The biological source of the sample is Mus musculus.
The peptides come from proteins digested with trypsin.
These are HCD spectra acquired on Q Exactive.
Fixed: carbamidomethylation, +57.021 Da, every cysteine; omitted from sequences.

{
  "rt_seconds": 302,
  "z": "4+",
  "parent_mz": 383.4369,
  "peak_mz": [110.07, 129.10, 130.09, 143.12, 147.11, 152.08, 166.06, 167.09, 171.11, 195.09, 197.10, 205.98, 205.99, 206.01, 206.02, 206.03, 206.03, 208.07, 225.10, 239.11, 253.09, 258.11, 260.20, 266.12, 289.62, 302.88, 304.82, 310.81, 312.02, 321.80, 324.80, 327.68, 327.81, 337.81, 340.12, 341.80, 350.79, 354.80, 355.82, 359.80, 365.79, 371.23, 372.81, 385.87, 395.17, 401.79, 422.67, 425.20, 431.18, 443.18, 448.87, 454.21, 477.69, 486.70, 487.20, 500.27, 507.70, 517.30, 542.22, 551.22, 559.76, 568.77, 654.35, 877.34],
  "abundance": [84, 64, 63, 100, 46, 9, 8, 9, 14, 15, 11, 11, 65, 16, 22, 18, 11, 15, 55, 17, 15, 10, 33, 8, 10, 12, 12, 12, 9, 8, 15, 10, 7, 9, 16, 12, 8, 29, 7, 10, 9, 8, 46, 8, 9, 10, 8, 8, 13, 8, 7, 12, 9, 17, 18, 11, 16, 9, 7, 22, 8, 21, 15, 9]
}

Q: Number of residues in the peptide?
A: The peptide has 13 residues.

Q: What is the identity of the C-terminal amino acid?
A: K, lysine.

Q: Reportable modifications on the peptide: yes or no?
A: No, none to report.

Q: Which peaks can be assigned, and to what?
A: y1 (147.11), y2 (260.20), y4 (517.30), y5 (654.35), y5++ (327.68), y9++ (568.77), y10+++ (425.20), y11+++ (454.21), b2 (171.11), y1-H2O (129.10), y1-NH3 (130.09), y3-H2O (371.23), y4-NH3 (500.27), y9-H2O++ (559.76), a2 (143.12), int. SHD (340.12), int. HQE (395.17), immonium H (110.07)

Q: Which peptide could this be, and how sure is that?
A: AVSHDEHTHQEIK, 99%

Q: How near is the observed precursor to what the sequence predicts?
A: Against the calculated m/z of 383.4378, the error is -2.5 ppm.

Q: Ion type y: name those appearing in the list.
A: y1, y2, y4, y5, y9, y10 and y11.